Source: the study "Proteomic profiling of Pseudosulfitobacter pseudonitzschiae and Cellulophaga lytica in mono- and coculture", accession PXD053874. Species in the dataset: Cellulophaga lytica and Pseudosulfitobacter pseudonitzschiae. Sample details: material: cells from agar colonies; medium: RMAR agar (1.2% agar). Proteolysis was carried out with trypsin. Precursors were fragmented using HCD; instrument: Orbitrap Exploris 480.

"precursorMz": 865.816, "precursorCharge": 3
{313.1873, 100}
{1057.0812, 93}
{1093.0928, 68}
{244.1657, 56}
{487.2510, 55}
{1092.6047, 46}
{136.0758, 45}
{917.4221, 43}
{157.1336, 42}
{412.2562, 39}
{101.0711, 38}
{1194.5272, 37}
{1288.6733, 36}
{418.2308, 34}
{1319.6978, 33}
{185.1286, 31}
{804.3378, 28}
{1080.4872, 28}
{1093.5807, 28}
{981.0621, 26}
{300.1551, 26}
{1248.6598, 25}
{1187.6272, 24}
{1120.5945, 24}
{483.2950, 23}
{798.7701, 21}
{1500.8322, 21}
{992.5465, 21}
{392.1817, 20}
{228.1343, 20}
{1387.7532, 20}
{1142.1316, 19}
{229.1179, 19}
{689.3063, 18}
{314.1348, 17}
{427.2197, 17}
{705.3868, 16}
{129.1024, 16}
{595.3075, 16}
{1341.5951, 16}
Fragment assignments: y2 at 244.1657 | y12 at 1187.6272 | y13 at 1288.6733 | y14 at 1387.7532 | y15 at 1500.8322 | y21++ at 1057.0812 | y22++ at 1092.6047 | y23++ at 1142.1316 | b2 at 185.1286 | b3 at 313.1873 | b4 at 412.2562 | b5 at 483.2950 | y1-H2O at 129.1024 | a2 at 157.1336 | int QV at 228.1343 | int PTD at 314.1348 | int PTDI at 427.2197 | Q immonium at 101.0711
Match: AIQVAPTDISVLVTGESGVGKESIPK (probable, 90%)
Calculated monoisotopic mass: 2594.4167 Da; Intensity explained: 50%; Bonds covered: 9 of 25; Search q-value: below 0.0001; From protein: Sigma54 specific transcriptional regulator, Fis family (Celly_0765, F0RCC0); Residues: 27-52; Observed mass: 2594.426 Da; Order taken from the database: A1-I2, P6-V11, G15-I24, P25-K26
Likely co-fragmented peptide: EVALAQQEQSLLQFK, charge 2, m/z 866.47; its peaks: b2 at 229.1179 | b3 at 300.1551 | y8 at 992.5465 | y10 at 1248.6598 | y11 at 1319.6978